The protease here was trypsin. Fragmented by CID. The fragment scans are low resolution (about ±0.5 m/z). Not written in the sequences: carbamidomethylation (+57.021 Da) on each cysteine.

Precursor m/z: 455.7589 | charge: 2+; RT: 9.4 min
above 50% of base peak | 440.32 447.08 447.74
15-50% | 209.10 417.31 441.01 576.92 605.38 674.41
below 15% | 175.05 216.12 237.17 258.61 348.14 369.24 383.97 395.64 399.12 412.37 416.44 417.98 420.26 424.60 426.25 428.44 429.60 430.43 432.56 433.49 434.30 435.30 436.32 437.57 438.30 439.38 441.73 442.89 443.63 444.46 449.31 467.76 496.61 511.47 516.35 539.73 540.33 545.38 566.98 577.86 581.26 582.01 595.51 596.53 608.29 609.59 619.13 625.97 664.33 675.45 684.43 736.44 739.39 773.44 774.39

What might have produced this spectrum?
HVEELKR (95%)

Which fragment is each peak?
y1 (175.05) | a2 (209.10) | b2 (237.17) | b3-H2O (348.14) | y3 (416.44) | parent-H2O++ (447.08) | parent-NH3++ (447.74) | y4 (545.38) | b5 (608.29) | y5 (674.41) | y5 13C (675.45) | b6 (736.44) | y6 (773.44) | y6 13C (774.39)

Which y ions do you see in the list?
y1, y3, y4, y5 and y6.

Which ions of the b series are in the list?
b2, b5 and b6.

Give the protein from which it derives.
UDP-N-acetylglucosamine 1-carboxyvinyltransferase 2 (murA2, P65456), residues 336 to 342.